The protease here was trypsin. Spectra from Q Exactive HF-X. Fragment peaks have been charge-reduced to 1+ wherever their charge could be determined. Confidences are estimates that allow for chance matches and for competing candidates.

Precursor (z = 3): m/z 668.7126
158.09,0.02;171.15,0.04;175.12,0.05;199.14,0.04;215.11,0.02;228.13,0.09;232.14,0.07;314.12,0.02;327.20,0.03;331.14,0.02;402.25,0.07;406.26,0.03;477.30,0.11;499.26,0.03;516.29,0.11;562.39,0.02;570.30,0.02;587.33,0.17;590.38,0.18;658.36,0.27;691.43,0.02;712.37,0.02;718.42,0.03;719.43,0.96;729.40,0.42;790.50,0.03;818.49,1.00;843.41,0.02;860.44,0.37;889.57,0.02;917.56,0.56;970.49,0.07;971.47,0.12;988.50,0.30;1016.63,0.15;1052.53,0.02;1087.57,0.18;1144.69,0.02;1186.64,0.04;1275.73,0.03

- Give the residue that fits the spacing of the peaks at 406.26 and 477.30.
  A gap of 71.04 fits alanine (A), residue mass 71.04.

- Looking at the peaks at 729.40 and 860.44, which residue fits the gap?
  For a gap of 131.04, the match is methionine (M), with residue mass 131.04.

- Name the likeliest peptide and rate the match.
  (tmtpro)-TAIEVVVQMAAANGIGR (99%)

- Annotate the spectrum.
  - 818.49: b5
- 719.43: b4
- 917.56: b6
- 729.40: y8
- 860.44: y9
- 988.50: y10
- 658.36: y7
- 590.38: b3
- 1087.57: y11
- 587.33: y6
- 1016.63: b7
- 971.47: y10-NH3
- 477.30: b2
- 516.29: y5
- 228.13: int(VQ)
- 232.14: y2
- 402.25: y4
- 175.12: y1
- 199.14: int(VV)
- 171.15: int(VV-CO)
- 1186.64: y12
- 790.50: a5
- 327.20: int(VVQ)
- 406.26: b1
- 499.26: y5-NH3
- 1275.73: b9
- 691.43: a4
- 331.14: int(QMA)
- 889.57: a6
- 215.11: y2-NH3
- 1144.69: b8
- 843.41: y9-NH3
- 712.37: y8-NH3
- 570.30: y6-NH3
- 158.09: y1-NH3
- 562.39: a3

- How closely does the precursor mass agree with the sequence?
  The theoretical m/z is 668.7126, which gives an error of +0.1 ppm.

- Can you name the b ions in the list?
  b1, b2, b3, b4, b5, b6, b7, b8 and b9.

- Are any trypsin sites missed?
  No missed sites.